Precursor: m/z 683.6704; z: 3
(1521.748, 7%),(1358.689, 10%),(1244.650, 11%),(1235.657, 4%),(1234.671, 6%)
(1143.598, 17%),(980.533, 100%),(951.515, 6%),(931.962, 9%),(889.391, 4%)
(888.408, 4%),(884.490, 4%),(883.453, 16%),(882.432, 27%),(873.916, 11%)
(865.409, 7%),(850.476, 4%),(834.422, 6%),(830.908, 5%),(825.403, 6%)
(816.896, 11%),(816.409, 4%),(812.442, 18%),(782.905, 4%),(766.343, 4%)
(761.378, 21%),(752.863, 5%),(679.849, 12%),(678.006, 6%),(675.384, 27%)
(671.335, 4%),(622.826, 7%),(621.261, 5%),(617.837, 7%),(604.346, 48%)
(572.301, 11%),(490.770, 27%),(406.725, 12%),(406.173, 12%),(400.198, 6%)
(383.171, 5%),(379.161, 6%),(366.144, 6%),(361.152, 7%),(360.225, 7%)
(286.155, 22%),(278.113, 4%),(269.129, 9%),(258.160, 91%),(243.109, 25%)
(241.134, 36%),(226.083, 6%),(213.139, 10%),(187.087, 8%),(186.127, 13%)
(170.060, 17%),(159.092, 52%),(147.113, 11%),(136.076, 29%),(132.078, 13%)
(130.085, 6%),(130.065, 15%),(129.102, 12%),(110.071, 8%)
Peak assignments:
immonium H: 110.071
y1-18: 129.102
y1-17: 130.085
immonium Y: 136.076
y1: 147.113
immonium W: 159.092
int. NQ: 243.109
a2: 258.160
int. YN: 278.113
b2: 286.155
y4: 360.225
int. YNT-18: 361.152
int. YNT: 379.161
b3-17: 383.171
b3: 400.198
int. NQY: 406.173
y8^2: 406.725
y10^2: 490.770
y11^2: 572.301
y6: 604.346
y12^2: 622.826
y13-17^2: 671.335
y7: 675.384
y13^2: 679.849
y14-17^2: 752.863
y14^2: 761.378
y8: 812.442
y15-18^2: 816.409
y15-17^2: 816.896
y15^2: 825.403
y16^2: 882.432
b7-18: 888.408
b7-17: 889.391
y17^2: 931.962
y10: 980.533
y11: 1143.598
y12: 1244.650
y13: 1358.689
y14: 1521.748
Call: WVNQYNTYPAHAPFGGVK
P(correct): 99%
Formula: C97H133N25O25; Calculated mass: 2047.9904 Da; Error: -0.5 ppm; Matched intensity: 76%; Bond coverage: 13 of 17; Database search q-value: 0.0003; Protein match: Aldehyde Dehydrogenase (Celly_1449, F0RIE5); Residues: 449-466; Protein's organism: Cellulophaga lytica; Order not fixed by the main ion series: P9-A10, P13-F14, G15-V17

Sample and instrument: The study's record names Cellulophaga lytica and Pseudosulfitobacter pseudonitzschiae. Sample details: material: cells from agar colonies; medium: RMAR agar (1.2% agar). Digestion was done with trypsin. Spectra from Orbitrap Exploris 480, fragmentation method HCD.